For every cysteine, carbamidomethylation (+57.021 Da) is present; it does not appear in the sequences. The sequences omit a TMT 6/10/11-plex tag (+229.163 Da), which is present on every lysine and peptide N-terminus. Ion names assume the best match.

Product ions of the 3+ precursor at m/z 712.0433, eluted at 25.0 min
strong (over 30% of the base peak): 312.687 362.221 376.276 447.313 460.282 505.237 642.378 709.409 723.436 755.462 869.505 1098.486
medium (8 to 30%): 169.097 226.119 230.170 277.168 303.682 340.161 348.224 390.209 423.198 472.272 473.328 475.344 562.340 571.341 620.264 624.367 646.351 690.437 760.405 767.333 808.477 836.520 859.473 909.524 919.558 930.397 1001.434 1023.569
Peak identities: y(3) = 390.21, y(4) = 505.24, y(5) = 620.26, y(6) = 767.33, y(7) = 930.40, y(8) = 1001.43, y(9) = 1098.49, b(3)^2+ = 277.17, b(4) = 624.37, b(4)^2+ = 312.69, b(5) = 723.44, b(5)^2+ = 362.22, b(6) = 836.52, b(4)-H2O^2+ = 303.68, b(7)-H2O = 919.56, b(7)-H2O^2+ = 460.28, PA internal = 169.10, tag ion = 230.17
Likeliest peptide: VHSAVITVPAYFN(deam)DSQR
Match confidence: confident
Mods: deamidation on N13
Chemical formula: C93[13C]4H149N24[15N]O29
Theoretical neutral mass: 2133.1058 Da
Matched intensity: 47%
Stretches of unproven order: V1-S3, T7-V8, S15-R17

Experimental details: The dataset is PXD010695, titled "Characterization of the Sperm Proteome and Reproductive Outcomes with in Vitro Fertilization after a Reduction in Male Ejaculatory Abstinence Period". This one is from Homo sapiens. The sample: material: sperm from semen; clinical group: normal. The sample was digested using trypsin. Fragmentation by HCD; spectra measured on Orbitrap Fusion.